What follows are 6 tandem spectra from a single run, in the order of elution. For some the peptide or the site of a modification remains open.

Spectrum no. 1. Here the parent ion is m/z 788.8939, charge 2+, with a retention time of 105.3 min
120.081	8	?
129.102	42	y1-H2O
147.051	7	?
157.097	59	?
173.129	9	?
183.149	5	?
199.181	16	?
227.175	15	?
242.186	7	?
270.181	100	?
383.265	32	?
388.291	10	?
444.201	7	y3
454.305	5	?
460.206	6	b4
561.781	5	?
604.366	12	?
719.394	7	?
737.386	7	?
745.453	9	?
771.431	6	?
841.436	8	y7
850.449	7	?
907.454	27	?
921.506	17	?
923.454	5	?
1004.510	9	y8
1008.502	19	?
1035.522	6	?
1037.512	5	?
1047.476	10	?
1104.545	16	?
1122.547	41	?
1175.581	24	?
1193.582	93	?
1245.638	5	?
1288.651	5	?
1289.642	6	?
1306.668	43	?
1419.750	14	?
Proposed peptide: (+43.01)-TSLDLYANVIHC(+57.02)K, probability 30%

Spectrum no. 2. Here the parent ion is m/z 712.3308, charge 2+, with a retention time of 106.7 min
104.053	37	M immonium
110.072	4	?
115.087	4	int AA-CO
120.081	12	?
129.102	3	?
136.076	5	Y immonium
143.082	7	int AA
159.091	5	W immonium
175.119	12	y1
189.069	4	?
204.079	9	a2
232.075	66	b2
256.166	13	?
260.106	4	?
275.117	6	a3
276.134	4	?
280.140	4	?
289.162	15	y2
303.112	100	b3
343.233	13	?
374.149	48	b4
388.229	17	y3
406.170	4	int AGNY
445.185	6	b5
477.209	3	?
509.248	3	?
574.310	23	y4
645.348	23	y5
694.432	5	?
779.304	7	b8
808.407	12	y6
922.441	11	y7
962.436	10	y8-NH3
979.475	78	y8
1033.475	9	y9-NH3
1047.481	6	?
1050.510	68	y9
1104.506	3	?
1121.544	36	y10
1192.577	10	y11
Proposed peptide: (+43.01)-GMAAAGNYAWVNR, probability 90%
Elemental formula: C61H90N20O18S
Theoretical neutral mass: 1422.6463 Da
Matched intensity: 88%
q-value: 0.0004
From protein: RNA-splicing ligase RtcB homolog (Rtcb, Q6AYT3)
Location: 309-321
Residues the ladder does not order: G1-M2

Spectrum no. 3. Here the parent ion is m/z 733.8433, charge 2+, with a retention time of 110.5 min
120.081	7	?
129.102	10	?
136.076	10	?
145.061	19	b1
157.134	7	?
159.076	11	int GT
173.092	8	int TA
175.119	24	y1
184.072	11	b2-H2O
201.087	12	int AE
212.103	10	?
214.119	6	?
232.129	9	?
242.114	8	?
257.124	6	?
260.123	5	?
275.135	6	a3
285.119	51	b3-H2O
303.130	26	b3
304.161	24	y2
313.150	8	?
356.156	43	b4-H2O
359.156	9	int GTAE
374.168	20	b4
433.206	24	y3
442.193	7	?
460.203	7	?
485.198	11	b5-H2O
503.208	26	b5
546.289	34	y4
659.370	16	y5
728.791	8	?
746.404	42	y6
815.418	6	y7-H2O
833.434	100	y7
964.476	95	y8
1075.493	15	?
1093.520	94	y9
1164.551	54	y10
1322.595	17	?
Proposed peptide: (+43.01)-TGTAEMSSILEER, probability 90%
Elemental formula: C58H99N17O25S
Theoretical neutral mass: 1465.6719 Da
Matched intensity: 84%
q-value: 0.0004
Residues the ladder does not order: G2-T3

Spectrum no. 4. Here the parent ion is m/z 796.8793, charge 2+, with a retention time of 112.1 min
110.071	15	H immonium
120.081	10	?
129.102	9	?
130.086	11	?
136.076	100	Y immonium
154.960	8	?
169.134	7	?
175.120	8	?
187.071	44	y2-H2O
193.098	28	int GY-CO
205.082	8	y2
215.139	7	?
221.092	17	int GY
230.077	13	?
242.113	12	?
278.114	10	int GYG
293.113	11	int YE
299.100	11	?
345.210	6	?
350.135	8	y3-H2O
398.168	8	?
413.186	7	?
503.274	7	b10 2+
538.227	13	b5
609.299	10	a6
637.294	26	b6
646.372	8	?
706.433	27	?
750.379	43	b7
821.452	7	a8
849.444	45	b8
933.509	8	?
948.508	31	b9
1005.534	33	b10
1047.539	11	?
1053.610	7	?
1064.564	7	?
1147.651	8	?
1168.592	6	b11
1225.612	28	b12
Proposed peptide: DLDHGVLVVGYGYEG, probability 90%
Elemental formula: C72H105N17O24
Theoretical neutral mass: 1591.7518 Da
Matched intensity: 72%
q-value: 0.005
From protein: Procathepsin L (Ctsl, P07154)
Location: 273-287
Residues the ladder does not order: D1-G5, E14-G15

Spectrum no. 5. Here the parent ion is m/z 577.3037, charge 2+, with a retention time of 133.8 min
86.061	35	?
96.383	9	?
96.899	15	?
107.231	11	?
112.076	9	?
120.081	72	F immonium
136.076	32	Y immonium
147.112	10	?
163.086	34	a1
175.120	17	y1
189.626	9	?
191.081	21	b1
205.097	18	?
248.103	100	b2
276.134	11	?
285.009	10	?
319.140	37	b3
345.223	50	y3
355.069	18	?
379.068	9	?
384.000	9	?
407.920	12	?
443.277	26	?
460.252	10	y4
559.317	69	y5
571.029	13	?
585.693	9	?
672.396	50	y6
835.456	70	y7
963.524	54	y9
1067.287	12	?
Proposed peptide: (+43.01)-FGAYIVDGLR, probability 90%
Elemental formula: C53H80N14O15
Theoretical neutral mass: 1152.5928 Da
Matched intensity: 72%
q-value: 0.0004
From protein: Acetyl-CoA carboxylase 1 (Acaca, P11497)
Location: 2062-2071
Residues the ladder does not order: G8-L9

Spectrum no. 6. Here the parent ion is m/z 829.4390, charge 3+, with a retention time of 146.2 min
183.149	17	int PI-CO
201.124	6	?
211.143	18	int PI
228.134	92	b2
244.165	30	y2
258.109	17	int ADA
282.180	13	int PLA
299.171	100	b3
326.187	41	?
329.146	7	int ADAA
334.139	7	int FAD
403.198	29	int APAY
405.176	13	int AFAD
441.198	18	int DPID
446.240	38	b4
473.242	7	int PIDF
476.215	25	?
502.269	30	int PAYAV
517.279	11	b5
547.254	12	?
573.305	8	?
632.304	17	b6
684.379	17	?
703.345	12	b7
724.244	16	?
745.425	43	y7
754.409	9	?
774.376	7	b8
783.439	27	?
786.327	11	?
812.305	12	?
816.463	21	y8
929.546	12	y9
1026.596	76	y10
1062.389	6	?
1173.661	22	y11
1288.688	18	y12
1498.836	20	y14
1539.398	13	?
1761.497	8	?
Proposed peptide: (+43.01)-IAAFADAAVDPIDFPLAPAYAVPK, probability 90%
Elemental formula: C118H176N26O33
Theoretical neutral mass: 2485.2893 Da
Matched intensity: 76%
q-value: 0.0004
From protein: Acetyl-CoA acetyltransferase, mitochondrial (Acat1, P17764)
Location: 309-332
Residues the ladder does not order: I1-A2, V9-D10, P11-I12, P18-V22, P23-K24

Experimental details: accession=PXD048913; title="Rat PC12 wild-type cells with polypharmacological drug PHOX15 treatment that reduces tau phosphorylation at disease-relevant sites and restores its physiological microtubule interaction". The analysed material came from Rattus norvegicus. The study tests whether the 2-phenyloxazole compound PHOX15, which inhibits tau aggregation and the tau kinases GSK3β and Cdk5, changes protein levels and phosphorylation in neuronal cells. Neuronally differentiated rat PC12 cells were treated with PHOX15 or DMSO carrier and analysed by label-free proteomics and TiO2-enriched phosphoproteomics. NGF-differentiated PC12 cells were lysed in 8 M urea, reduced, alkylated and digested with trypsin/Lys-C; phosphopeptides were enriched with TiO2. Nano-LC on a PepMap C18 column, 180 min gradient, Q Exactive, label-free quantification. Proteins were digested with trypsin. Tandem mass spectra were obtained on Q Exactive.